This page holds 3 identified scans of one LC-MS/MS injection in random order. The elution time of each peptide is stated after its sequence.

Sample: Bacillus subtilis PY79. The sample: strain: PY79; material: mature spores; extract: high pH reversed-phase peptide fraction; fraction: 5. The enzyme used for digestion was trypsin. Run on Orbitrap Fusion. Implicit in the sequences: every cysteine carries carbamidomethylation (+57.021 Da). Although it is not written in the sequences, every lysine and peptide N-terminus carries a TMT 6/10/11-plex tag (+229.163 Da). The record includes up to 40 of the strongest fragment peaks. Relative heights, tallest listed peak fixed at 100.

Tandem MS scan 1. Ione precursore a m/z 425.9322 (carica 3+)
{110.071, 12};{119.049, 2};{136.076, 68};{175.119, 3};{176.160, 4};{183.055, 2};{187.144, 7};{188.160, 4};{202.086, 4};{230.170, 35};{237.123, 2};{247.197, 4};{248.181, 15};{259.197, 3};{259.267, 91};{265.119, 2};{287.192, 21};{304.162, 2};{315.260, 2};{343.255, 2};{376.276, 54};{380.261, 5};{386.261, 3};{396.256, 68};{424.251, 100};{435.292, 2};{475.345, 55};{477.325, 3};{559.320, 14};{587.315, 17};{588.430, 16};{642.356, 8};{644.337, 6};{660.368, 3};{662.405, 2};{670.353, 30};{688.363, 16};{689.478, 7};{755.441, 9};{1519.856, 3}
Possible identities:
1) GHYTIVK 99%
Annotation:
110.071: imm(H)
136.076: imm(Y)
230.170: cleaved tag
237.123: int. YT-CO
259.197: a1
265.119: int. YT
287.192: b1
376.276: y1
396.256: a2
424.251: b2
475.345: y2
559.320: a3
587.315: b3
588.430: y3
660.368: a4
670.353: b4-H2O
688.363: b4
689.478: y4
tR = 34.5 min

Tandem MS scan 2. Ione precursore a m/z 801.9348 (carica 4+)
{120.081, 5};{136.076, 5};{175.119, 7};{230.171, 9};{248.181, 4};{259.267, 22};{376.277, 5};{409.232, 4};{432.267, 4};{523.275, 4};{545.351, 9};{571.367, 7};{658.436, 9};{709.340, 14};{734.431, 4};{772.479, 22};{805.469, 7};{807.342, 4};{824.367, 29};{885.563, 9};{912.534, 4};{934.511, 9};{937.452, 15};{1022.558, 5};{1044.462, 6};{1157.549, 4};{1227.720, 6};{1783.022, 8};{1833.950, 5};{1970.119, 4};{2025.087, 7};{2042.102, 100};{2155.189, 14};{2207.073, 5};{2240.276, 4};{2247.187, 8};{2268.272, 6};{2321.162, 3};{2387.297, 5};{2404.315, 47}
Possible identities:
1) TTLLNIISTIDRPDSGDILIN(deam)GENPHR 99%
Annotation:
175.119: y1
230.171: cleaved tag
409.232: y3
432.267: b2
523.275: y4
545.351: b3
658.436: b4
709.340: y6
772.479: b5
807.342: y7-NH3
824.367: y7
885.563: b6
937.452: y8
1783.022: b14
2025.087: b17-NH3
2042.102: b17
2155.189: b18
2207.073: y20
2240.276: a19
2268.272: b19
tR = 101.2 min

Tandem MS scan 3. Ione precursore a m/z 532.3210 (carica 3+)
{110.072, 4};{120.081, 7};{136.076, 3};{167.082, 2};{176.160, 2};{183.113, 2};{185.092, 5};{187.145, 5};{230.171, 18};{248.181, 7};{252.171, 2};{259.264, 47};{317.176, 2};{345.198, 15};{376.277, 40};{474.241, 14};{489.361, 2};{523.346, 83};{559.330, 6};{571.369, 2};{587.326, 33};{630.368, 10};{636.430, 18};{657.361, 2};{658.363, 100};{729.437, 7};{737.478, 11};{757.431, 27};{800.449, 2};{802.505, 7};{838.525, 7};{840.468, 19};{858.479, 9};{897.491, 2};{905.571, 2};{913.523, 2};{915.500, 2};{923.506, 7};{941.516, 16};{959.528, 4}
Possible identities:
1) N(deam)ELAVTTLFK 99%
Annotation:
120.081: imm(F)
230.171: cleaved tag
345.198: b1
376.277: y1
474.241: b2
523.346: y2
559.330: a3
587.326: b3
630.368: a4
636.430: y3
658.363: b4
729.437: a5
737.478: y4
757.431: b5
838.525: y5
840.468: b6-H2O
858.479: b6
941.516: b7-H2O
959.528: b7
tR = 83.8 min